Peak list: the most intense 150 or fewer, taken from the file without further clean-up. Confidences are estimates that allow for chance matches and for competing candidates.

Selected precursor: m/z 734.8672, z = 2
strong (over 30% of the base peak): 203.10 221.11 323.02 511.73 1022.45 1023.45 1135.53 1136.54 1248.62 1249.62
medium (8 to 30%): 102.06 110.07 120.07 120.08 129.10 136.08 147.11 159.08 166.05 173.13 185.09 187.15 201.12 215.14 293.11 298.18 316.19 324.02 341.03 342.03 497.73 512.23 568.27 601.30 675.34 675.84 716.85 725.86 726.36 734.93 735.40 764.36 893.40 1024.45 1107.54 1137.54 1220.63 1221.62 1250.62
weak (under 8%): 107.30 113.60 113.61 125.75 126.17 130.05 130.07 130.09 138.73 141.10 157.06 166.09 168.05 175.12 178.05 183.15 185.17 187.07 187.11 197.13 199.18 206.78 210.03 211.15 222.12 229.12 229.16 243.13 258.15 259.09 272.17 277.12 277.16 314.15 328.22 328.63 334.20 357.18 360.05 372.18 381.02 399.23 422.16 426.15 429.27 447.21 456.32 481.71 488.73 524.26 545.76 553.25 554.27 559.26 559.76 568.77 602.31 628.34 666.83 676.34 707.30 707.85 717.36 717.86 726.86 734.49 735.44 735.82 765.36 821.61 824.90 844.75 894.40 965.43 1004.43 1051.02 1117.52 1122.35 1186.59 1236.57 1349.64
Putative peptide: ERDSIYEELLTT
Assignment confidence: very strong
Modifications: none; Mass error: +7.2 ppm; Share of listed intensity explained: 67%; Backbone bonds with an ion: 7 of 11; Residues the ladder does not order: E1-I5
Peak annotations: 102.06 [a1]; 120.07 [y1]; 136.08 [immonium Y]; 173.13 [SI-CO internal]; 187.15 [LT-CO internal]; 197.13 [LT-H2O internal]; 201.12 [SI internal]; 203.10 [y2-H2O]; 215.14 [LT internal]; 221.11 [y2]; 222.12 [y2 iso1]; 243.13 [EL internal]; 259.09 [EE internal]; 277.16 [IY internal]; 293.11 [YE internal]; 316.19 [y3-H2O]; 328.22 [LLT internal]; 334.20 [y3]; 372.18 [EEL internal]; 422.16 [YEE internal]; 429.27 [y4-H2O]; 447.21 [b7++]; 511.73 [b8++]; 512.23 [b8++ iso1]; 559.26 [b9-H2O++]; 559.76 [b9-H2O++ iso1]; 568.27 [b9++]; 568.77 [b9++ iso1]; 601.30 [b5]; 602.31 [b5 iso1]; 675.34 [b11++]; 675.84 [b11++ iso1]; 676.34 [b11++ iso2]; 725.86 [p-H2O++]; 726.36 [p-H2O++ iso1]; 726.86 [p-H2O++ iso2]; 764.36 [b6]; 765.36 [b6 iso1]; 893.40 [b7]; 894.40 [b7 iso1]; 1004.43 [b8-H2O]; 1022.45 [b8]; 1023.45 [b8 iso1]; 1024.45 [b8 iso2]; 1107.54 [a9]; 1117.52 [b9-H2O]; 1135.53 [b9]; 1136.54 [b9 iso1]; 1137.54 [b9 iso2]; 1248.62 [b10]; 1249.62 [b10 iso1]; 1250.62 [b10 iso2]

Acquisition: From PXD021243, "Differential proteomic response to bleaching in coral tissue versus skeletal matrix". Sample conditions: organism: Montipora capitata; material: skeletal matrix; treatment: non-bleached. Digestion of the proteins employed trypsin. Run on Q Exactive, fragmented with HCD.